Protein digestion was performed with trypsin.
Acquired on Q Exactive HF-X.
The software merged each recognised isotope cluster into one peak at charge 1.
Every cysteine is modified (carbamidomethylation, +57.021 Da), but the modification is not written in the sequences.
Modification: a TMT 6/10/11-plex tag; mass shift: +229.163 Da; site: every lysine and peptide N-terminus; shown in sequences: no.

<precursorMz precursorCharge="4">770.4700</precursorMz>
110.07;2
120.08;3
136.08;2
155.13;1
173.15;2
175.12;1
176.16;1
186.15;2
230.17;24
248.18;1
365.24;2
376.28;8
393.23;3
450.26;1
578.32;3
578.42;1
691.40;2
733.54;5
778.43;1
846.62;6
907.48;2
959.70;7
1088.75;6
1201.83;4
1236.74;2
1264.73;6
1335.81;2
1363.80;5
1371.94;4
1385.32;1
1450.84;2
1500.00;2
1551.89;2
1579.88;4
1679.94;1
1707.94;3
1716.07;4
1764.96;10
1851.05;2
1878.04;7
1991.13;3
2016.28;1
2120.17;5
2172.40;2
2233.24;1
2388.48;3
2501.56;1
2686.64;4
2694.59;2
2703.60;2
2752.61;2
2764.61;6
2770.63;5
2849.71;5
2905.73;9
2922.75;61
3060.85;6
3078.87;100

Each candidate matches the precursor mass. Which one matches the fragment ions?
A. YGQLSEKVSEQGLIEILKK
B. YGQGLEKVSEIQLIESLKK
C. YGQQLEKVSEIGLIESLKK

It's A: YGQLSEKVSEQGLIEILKK.

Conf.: confident
Assignments:
y1: 376.28
y2: 733.54
y3: 846.62
y4: 959.70
y5: 1088.75
y6: 1201.83
y8: 1371.94
y9: 1500.00
y11: 1716.07
y13: 2172.40
y15: 2388.48
y16: 2501.56
y18: 2686.64
b1: 393.23
b2: 450.26
b3: 578.32
b4: 691.40
b5: 778.43
b6: 907.48
b7: 1264.73
b8: 1363.80
b9: 1450.84
b10: 1579.88
b11: 1707.94
b12: 1764.96
b13: 1878.04
b14: 1991.13
b15: 2120.17
b16: 2233.24
b18: 2703.60
a1: 365.24
a7: 1236.74
a8: 1335.81
a10: 1551.89
a11: 1679.94
parent: 3078.87
Imm-Y: 136.08
tag ion: 230.17